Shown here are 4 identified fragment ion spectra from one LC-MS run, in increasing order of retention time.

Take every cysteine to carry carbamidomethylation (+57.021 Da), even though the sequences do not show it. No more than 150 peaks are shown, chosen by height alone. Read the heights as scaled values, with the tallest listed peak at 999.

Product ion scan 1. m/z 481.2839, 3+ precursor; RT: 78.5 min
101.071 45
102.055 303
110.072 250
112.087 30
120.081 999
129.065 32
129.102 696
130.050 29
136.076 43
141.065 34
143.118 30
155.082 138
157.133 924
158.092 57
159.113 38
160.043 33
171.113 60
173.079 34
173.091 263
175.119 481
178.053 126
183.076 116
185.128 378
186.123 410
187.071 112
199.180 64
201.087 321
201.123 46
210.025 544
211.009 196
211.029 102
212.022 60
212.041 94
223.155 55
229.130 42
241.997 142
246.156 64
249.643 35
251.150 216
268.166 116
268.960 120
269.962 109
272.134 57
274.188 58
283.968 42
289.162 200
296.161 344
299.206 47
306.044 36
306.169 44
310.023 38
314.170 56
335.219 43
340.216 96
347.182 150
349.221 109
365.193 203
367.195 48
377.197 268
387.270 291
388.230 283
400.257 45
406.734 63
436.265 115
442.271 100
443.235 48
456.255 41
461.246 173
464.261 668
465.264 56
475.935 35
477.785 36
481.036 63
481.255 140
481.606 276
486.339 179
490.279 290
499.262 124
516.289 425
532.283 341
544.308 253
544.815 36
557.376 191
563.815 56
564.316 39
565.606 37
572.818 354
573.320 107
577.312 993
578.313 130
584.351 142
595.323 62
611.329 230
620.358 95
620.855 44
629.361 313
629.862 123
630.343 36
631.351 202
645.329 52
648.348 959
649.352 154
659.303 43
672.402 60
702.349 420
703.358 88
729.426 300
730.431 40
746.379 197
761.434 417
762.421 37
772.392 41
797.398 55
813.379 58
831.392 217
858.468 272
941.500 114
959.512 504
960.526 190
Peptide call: ALIGKTEGDAVLVR
ID confidence: 99%
Share of listed intensity explained: 27%
Fragment matches: y1 +R (175.119) | y2 +V (274.188) | y3 +L (387.270) | y4 +V (486.339) | y5 +A (557.376) | y6 +D (672.402) | y7 +G (729.426) | y8 +E (858.468) | y9 +T (959.512) | y10²⁺ +K (544.308) | y11²⁺ +G (572.818) | y12²⁺ +I (629.361) | b2 +AL (185.128) | b9²⁺ (443.235) | y1-NH3 (158.092) | y9-H2O (941.500) | y11-H2O²⁺ (563.815) | y12-H2O²⁺ (620.358) | a2 (157.133) | int. IGK (299.206) | int. IGKT (400.257) | imm(E) (102.055) | imm(R-NH3) (112.087) | y11-H2O²⁺ iso1 (564.316) | y11²⁺ iso1 (573.320) | y12-H2O²⁺ iso1 (620.855) | y12²⁺ iso1 (629.862) | y7 iso1 (730.431)
Looks chimeric with: GRIEKLDVASQAR, 3+, precursor 481.61. Ions: y2 (246.156) | b4 (456.255) | y4 (461.246) | y5 (532.283) | b5 (584.351) | y6 (631.351) | y7 (746.379)

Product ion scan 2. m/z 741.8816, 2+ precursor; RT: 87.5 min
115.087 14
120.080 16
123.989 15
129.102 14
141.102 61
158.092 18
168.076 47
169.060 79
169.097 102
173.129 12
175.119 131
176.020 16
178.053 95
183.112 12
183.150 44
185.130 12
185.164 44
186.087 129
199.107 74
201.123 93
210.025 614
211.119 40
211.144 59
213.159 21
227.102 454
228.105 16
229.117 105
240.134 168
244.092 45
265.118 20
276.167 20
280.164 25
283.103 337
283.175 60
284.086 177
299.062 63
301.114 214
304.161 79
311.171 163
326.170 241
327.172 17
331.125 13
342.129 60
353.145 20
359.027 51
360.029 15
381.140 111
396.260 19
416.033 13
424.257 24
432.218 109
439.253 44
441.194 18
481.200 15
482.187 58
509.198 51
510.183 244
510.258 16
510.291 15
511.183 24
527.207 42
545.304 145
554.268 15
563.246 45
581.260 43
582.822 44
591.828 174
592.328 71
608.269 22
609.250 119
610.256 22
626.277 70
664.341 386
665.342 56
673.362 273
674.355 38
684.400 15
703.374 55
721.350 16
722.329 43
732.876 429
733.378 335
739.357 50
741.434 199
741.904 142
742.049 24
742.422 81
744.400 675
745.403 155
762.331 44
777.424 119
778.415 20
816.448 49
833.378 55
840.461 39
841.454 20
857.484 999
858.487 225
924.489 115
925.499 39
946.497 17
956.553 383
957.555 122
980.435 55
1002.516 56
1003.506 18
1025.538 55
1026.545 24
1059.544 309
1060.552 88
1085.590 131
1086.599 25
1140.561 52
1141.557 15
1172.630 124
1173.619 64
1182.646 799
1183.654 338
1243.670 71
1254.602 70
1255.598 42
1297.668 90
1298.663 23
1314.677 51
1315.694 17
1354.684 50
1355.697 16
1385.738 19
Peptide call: QGDPEVLAQLQER
ID confidence: 99%
Share of listed intensity explained: 66%
Fragment matches: y1 +R (175.119) | y2 +E (304.161) | y3 +Q (432.218) | y4 +L (545.304) | y5 +Q (673.362) | y6 +A (744.400) | y7 +L (857.484) | y8 +V (956.553) | y9 +E (1085.590) | y10 +P (1182.646) | y10²⁺ (591.828) | y11 +D (1297.668) | y12 +G (1354.684) | b2 +QG (186.087) | b3 +D (301.114) | b5 +PE (527.207) | b6 +V (626.277) | b7 +L (739.357) | y7-NH3 (840.461) | y10-H2O²⁺ (582.822) | b2-H2O (168.076) | b2-NH3 (169.060) | b3-H2O (283.103) | b3-NH3 (284.086) | b4-NH3 (381.140) | b5-H2O (509.198) | b5-NH3 (510.183) | b6-H2O (608.269) | b6-NH3 (609.250) | b7-H2O (721.350) | b7-NH3 (722.329) | a2 (158.092) | precursor-H2O²⁺ (732.876) | int. LA (185.130) | int. VL-CO (185.164) | int. PE-CO (199.107) | int. EV-CO (201.123) | int. VL (213.159) | int. PE (227.102) | int. EV (229.117) | int. PEV (326.170) | int. DPE (342.129) | int. PEVL (439.253) | int. DPEV (441.194) | int. PEVLA (510.291) | int. PE iso1 (228.105) | int. PEV iso1 (327.172) | b5-NH3 iso1 (511.183) | y10²⁺ iso1 (592.328) | b6-NH3 iso1 (610.256) | precursor-H2O²⁺ iso1 (733.378) | y6 iso1 (745.403) | y7 iso1 (858.487) | y8 iso1 (957.555) | y9 iso1 (1086.599) | y10 iso1 (1183.654) | y11 iso1 (1298.663) | y12 iso1 (1355.697)

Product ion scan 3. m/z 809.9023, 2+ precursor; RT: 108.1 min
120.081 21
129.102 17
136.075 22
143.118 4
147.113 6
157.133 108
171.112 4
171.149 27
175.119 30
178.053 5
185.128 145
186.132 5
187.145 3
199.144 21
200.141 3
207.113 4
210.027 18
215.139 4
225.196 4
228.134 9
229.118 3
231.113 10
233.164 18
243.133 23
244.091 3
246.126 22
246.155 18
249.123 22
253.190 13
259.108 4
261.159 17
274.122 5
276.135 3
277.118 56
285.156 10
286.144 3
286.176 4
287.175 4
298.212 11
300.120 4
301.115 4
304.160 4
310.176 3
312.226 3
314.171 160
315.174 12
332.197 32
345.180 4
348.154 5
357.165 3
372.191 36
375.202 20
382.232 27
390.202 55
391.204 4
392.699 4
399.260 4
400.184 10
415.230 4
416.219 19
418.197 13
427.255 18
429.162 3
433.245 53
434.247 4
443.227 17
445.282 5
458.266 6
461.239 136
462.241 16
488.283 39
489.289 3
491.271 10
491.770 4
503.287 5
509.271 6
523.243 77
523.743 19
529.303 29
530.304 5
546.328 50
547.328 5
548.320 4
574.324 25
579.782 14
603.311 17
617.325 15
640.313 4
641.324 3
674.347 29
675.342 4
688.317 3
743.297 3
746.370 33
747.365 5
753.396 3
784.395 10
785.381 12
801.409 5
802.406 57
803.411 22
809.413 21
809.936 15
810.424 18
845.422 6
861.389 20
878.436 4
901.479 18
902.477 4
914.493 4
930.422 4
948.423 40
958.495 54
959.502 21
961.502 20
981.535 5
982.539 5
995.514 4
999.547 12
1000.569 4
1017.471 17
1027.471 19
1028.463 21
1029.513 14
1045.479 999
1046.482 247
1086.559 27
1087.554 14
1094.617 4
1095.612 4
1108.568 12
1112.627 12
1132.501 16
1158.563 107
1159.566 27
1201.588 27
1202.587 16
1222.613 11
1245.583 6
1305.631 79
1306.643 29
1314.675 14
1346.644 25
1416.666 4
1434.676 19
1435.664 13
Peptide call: ALEFLPSDEELAER
ID confidence: 99%
Share of listed intensity explained: 72%
Fragment matches: y1 +R (175.119) | y2 +E (304.160) | y3 +A (375.202) | y4 +L (488.283) | y5 +E (617.325) | y6 +E (746.370) | y7 +D (861.389) | y8 +S (948.423) | y9 +P (1045.479) | y9²⁺ (523.243) | y10 +L (1158.563) | y10²⁺ (579.782) | y11 +F (1305.631) | y12 +E (1434.676) | b2 +AL (185.128) | b3 +E (314.171) | b4 +F (461.239) | b5 +L (574.324) | y8-H2O (930.422) | y9-H2O (1027.471) | y12-H2O (1416.666) | b4-H2O (443.227) | a2 (157.133) | a3 (286.176) | a4 (433.245) | a5 (546.328) | int. LE-CO (215.139) | int. FL-CO (233.164) | int. LE (243.133) | int. EF-CO (249.123) | int. EF-H2O (259.108) | int. FL (261.159) | int. EF (277.118) | int. PSD (300.120) | int. LEF-H2O (372.191) | int. LEF (390.202) | int. PSDE (429.162) | int. LEFL (503.287) | imm(F) (120.081) | b2 iso1 (186.132) | b3 iso1 (315.174) | int. LEF iso1 (391.204) | a4 iso1 (434.247) | b4 iso1 (462.241) | y4 iso1 (489.289) | y9²⁺ iso1 (523.743) | a5 iso1 (547.328) | y9 iso1 (1046.482) | y10 iso1 (1159.566) | y11 iso1 (1306.643)
Looks chimeric with: VVINKENTTIIDGAGVQADIEAR, 3+, precursor 809.43. Ions: b2 (199.144) | y2 (246.155) | b3 (312.226) | y5 (603.311) | y6 (674.347) | y7 (802.406) | y8 (901.479) | y9 (958.495) | b9 (999.547) | y11 (1086.559) | b10 (1112.627)

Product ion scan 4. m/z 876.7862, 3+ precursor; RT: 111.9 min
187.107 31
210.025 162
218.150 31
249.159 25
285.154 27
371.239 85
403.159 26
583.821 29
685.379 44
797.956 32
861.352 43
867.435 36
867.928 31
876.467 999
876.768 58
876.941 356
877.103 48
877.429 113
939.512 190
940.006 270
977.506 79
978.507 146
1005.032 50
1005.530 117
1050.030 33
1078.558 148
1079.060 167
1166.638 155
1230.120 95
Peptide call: AVNSTFMPGEPSREVKGEIIDVPR
ID confidence: 90%
Share of listed intensity explained: 30%
Fragment matches: y3 +VPR (371.239) | y14²⁺ (797.956) | y17²⁺ +PGE (939.512) | y18²⁺ +M (1005.032) | y19²⁺ +F (1078.558) | b3 +AVN (285.154) | y17²⁺ iso1 (940.006) | y18²⁺ iso1 (1005.530) | y19²⁺ iso1 (1079.060)

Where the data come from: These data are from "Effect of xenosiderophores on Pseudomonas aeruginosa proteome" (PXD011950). organism=Pseudomonas aeruginosa PAO1. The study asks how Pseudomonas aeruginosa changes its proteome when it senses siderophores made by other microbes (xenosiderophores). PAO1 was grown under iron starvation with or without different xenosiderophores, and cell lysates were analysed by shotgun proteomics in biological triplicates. The sample: strain: PAO1; material: cell lysate; medium: iron-starvation medium. The protease here was trypsin. The data come from Q Exactive.